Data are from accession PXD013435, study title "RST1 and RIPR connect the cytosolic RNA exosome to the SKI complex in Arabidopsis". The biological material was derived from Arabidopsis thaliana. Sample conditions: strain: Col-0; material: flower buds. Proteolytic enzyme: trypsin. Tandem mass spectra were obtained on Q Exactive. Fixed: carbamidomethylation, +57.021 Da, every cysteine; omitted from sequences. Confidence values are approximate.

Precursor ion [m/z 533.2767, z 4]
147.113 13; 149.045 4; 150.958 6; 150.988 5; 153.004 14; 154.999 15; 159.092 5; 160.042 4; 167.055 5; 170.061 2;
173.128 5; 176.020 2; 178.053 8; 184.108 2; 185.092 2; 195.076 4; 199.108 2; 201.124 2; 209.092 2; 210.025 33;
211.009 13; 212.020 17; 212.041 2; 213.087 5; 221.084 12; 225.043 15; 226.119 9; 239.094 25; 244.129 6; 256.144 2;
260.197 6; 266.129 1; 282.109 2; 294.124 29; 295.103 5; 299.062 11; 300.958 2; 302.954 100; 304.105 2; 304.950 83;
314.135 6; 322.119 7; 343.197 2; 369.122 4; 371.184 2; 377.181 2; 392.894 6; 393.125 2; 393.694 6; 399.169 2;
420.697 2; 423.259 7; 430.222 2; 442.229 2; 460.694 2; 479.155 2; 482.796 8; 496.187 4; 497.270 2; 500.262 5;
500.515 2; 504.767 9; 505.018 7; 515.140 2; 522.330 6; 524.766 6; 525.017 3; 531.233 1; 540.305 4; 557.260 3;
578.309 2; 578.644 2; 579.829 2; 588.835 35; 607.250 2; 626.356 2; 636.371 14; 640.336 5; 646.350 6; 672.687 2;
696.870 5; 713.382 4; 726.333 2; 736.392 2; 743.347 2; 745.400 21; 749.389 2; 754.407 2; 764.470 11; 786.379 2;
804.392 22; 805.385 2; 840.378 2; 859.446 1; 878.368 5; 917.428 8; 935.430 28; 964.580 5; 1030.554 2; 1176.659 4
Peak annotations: 147.113 is y1 | 159.092 is W immonium | 184.108 is a2 | 195.076 is b2-NH3 | 260.197 is y2 | 314.135 is int PTD | 377.181 is int NVY | 392.894 is y10^3+ | 399.169 is int PWD | 423.259 is y3 | 442.229 is int DKPT | 482.796 is y8^2+ | 496.187 is b4-NH3 | 497.270 is y13^3+ | 504.767 is y17^4+ | 505.018 is y17^4+ isotope | 522.330 is y4 | 540.305 is y9^2+ | 578.309 is y15^3+ | 578.644 is y15^3+ isotope | 579.829 is y10-H2O^2+ | 588.835 is y10^2+ | 636.371 is y5 | 640.336 is y16^3+ | 646.350 is y11^2+ | 672.687 is y17^3+ | 696.870 is y12^2+ | 736.392 is y13-H2O^2+ | 745.400 is y13^2+ | 764.470 is y6 | 964.580 is y8 | 1176.659 is y10
Assignment: NPWDKPTDPDSIKNVYLK (99%)
Monoisotopic mass: 2129.0793 Da; Precursor error: -0.8 ppm; Cleavages seen: 15 of 17; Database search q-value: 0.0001; Order not shown by the fragments: D4-K5, S11-I12